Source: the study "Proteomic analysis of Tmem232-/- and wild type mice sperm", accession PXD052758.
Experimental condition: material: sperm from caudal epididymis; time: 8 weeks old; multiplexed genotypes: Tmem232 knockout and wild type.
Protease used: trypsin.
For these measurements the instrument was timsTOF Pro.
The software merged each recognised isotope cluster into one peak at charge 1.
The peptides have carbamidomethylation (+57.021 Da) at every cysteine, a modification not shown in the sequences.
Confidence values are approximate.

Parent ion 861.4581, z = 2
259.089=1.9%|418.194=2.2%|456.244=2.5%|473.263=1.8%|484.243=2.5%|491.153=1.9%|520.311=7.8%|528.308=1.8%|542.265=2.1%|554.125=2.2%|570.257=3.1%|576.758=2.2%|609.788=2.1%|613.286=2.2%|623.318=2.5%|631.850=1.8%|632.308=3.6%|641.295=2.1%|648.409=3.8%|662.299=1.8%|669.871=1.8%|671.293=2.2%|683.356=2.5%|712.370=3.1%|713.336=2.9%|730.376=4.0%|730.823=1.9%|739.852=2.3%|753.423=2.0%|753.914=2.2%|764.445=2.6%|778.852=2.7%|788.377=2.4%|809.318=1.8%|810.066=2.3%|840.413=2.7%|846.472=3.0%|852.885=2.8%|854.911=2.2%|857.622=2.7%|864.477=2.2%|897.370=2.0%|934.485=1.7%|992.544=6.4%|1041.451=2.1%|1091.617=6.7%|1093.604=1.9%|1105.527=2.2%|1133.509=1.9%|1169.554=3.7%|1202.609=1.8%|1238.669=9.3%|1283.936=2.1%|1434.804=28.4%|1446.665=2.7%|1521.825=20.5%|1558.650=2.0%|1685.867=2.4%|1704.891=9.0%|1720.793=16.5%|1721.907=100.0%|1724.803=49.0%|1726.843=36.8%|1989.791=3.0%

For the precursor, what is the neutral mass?
Subtract 1.00728 from the m/z and multiply the result by 2: 1720.902 Da.

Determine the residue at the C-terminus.
K, lysine.

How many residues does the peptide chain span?
15 residues in total.

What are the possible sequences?
AESPVFVQTDKPIYK
Assignment confidence: secure, 99%
Close rivals: nothing close

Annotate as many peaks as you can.
456.244 a5, 484.243 b5, 520.311 y4, 648.409 y5, 712.370 b7-H2O, 730.376 b7, 840.413 b8-H2O, 846.472 y7-H2O, 864.477 y7, 992.544 y8, 1091.617 y9, 1202.609 b11, 1238.669 y10, 1434.804 y12, 1521.825 y13, 1721.907 p

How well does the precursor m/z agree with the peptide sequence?
The theoretical value, m/z 861.4591, yields a relative error of -1.1 ppm.

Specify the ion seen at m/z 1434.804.
At m/z 1434.804 the ion is y12, which denotes the last 12 residues (PVFVQTDKPIYK), charge 1+.